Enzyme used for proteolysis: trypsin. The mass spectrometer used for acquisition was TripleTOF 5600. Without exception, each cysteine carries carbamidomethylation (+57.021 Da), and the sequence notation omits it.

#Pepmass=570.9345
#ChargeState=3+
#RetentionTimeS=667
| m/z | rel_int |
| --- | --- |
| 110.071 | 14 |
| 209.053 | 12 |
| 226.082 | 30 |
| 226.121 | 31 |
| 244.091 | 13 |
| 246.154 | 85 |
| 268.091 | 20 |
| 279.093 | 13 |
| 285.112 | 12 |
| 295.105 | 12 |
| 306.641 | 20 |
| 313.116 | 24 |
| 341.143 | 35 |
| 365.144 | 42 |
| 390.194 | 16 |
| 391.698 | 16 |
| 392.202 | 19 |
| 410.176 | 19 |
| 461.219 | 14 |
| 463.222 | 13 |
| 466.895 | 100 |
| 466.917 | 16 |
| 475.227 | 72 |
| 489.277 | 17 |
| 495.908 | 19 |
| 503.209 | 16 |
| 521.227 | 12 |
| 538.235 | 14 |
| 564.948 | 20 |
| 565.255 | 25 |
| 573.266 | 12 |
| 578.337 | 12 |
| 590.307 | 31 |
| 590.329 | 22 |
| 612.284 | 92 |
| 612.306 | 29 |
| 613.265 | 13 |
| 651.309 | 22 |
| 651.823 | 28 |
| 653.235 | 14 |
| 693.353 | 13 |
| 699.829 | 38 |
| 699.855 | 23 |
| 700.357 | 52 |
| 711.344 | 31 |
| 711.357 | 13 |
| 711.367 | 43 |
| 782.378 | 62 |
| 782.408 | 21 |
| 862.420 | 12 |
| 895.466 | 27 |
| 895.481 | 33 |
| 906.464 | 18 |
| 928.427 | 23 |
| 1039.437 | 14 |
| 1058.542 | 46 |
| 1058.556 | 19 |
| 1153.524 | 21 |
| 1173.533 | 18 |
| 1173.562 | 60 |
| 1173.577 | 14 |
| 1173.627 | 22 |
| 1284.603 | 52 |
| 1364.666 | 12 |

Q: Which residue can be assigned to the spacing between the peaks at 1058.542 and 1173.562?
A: Difference 115.020, in line with aspartate (D) (residue mass 115.027).

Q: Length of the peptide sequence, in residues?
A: Peptide length = 15 residues.

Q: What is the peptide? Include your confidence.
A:
  [-17.0265]-QNSPQDYLAVHNDAR (confidence 0.99)

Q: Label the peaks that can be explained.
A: 246.154 is y2 +AR | 475.227 is y4 +ND | 612.284 is y5 +H | 306.641 is y5(2+) | 711.357 is y6 +V | 782.378 is y7 +A | 391.698 is y7(2+) | 895.481 is y8 +L | 1058.542 is y9 +Y | 1173.562 is y10 +D | 651.309 is y11(2+) +Q | 699.829 is y12(2+) +P | 466.895 is y12(3+) | 495.908 is y13(3+) +S | 226.082 is b2 +[-17.0265]-QN | 313.116 is b3 +S | 538.235 is b5 +PQ | 693.353 is y6-H2O | 1284.603 is y11-NH3 | 209.053 is b2-NH3 | 295.105 is b3-H2O | 565.255 is p-NH3(3+) | 244.091 is int(QD) | 341.143 is int(PQD) | 110.071 is imm. H